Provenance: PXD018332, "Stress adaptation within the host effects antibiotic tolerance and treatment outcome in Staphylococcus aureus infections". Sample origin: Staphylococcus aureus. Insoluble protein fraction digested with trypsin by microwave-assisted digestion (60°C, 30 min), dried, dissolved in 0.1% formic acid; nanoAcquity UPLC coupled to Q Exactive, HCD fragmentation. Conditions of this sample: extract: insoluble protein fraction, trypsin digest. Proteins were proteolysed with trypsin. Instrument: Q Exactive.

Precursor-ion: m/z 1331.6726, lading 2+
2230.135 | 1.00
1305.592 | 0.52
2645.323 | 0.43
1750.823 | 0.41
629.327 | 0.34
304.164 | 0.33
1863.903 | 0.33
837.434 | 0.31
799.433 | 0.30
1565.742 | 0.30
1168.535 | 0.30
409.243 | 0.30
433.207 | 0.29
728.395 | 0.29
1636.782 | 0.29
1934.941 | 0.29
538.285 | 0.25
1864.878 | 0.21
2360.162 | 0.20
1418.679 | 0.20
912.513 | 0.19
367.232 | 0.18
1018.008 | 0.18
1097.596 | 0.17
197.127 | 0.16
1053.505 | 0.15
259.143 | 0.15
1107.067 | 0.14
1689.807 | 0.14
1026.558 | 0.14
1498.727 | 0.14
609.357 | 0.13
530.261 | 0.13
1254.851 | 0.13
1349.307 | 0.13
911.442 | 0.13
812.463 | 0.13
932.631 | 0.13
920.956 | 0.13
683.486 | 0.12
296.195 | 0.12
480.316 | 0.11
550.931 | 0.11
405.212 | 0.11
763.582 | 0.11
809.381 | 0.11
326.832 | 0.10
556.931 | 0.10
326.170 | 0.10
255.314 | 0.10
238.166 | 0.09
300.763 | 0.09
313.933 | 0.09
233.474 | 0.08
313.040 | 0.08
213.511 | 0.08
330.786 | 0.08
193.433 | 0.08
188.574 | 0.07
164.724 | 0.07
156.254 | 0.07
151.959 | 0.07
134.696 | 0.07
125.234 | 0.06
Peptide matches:
  FGVEPVVAINAFIHDTDAEVEYVK, high, 99%
Chemical formula: C123H184N28O38; Calculated monoisotopic mass: 2661.3326 Da; Precursor error: -0.7 ppm; Matched intensity: 65%; Bond coverage: 16 of 23; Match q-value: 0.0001; Order taken from the database: F1-V3, T16-D17, A18-V20, Y22-K24
Fragment matches: 409.243 = y3 | 538.285 = y4 | 837.434 = y7 | 1053.505 = y9 | 1168.535 = y10 | 1305.592 = y11 | 1418.679 = y12 | 1565.742 = y13 | 1636.782 = y14 | 1750.823 = y15 | 1863.903 = y16 | 1934.941 = y17 | 2230.135 = y20 | 304.164 = b3 | 433.207 = b4 | 530.261 = b5 | 629.327 = b6 | 728.395 = b7 | 799.433 = b8 | 912.513 = b9 | 1026.558 = b10 | 1097.596 = b11 | 1107.067 = y20-NH3++ | 405.212 = a4 | 197.127 = int(PV) | 296.195 = int(PVV) | 326.170 = int(VEP) | 367.232 = int(PVVA) | 480.316 = int(PVVAI)